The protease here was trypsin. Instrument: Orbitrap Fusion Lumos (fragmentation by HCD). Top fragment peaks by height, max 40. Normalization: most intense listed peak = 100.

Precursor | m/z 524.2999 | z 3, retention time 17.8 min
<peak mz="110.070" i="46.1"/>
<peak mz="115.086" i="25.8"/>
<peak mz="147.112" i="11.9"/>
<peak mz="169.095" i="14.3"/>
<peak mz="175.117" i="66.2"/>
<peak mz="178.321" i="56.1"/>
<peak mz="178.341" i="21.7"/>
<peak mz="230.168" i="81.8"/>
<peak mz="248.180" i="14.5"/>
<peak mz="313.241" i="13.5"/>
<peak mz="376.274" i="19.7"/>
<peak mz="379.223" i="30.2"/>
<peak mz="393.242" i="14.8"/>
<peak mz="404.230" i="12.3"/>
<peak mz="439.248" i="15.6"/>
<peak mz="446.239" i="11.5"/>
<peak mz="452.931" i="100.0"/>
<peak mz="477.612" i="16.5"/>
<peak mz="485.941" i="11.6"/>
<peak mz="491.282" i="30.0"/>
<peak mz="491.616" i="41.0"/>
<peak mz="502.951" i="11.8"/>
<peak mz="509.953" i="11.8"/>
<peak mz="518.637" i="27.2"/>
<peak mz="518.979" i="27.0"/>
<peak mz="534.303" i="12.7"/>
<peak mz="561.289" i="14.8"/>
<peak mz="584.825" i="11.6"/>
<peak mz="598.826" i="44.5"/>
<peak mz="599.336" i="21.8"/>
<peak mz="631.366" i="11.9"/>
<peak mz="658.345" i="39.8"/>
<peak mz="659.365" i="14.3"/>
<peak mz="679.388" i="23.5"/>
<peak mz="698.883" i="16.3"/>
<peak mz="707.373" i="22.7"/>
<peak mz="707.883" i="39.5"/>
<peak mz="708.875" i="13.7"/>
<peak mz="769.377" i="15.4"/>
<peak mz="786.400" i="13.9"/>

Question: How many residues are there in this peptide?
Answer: It contains 12 residues.

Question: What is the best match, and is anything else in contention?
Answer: VDK[+229.1629]GRQPGEVTR (high)

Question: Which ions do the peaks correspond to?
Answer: y1 (175.117); cleaved tag (230.168); b5++ (393.242); y10+++ (452.931); b8++ (534.303); y5 (561.289); b9++ (598.826); y6 (658.345); b11++ (698.883); y7-NH3 (769.377); y7 (786.400)